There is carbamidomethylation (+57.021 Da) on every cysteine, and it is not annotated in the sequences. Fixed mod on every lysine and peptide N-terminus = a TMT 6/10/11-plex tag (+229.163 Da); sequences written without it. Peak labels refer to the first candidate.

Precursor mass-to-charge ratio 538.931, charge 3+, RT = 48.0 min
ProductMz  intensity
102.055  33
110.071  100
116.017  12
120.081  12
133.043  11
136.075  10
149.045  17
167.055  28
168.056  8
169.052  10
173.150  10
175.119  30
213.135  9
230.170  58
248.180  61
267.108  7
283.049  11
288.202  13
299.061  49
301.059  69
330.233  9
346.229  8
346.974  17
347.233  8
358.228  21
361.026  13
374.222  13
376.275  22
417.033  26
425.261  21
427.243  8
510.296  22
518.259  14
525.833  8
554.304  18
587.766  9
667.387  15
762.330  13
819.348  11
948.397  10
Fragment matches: y1 175.119, y2 288.202, y3 425.261, y3^2 213.135, y4 554.304, y5 667.387, b1 358.228, b2 518.259, b4 762.330, b5 819.348, b6 948.397, a1 330.233, immonium E 102.055, immonium H 110.071, immonium C(cam) 133.043, whole tag 230.170
Sequences that fit:
* QCEDGELEHLR (confidence 99%)
Theoretical neutral mass: 1613.7671 Da; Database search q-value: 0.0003; Source protein: Complement component C7 (C7, F1N045); Protein positions: 544-554; Species: Bos taurus; Neutral mass: 1613.771 Da; Residues the ladder does not order: E3-D4

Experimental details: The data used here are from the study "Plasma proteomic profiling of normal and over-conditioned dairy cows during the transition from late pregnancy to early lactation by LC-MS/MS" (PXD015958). The sample is from Bos taurus. The study asks how the plasma proteome of dairy cows changes during the transition from late pregnancy to early lactation, and whether it differs between over-conditioned (high body condition score) and normal cows. Plasma from 5 cows per group at days -49, +7 and +21 relative to calving was measured by TMT 10plex quantitative proteomics, with a pooled internal standard in each plex. Recorded for this sample: strain: Holstein; material: blood plasma. enzyme=trypsin. Mass spectrometer: Q Exactive Plus.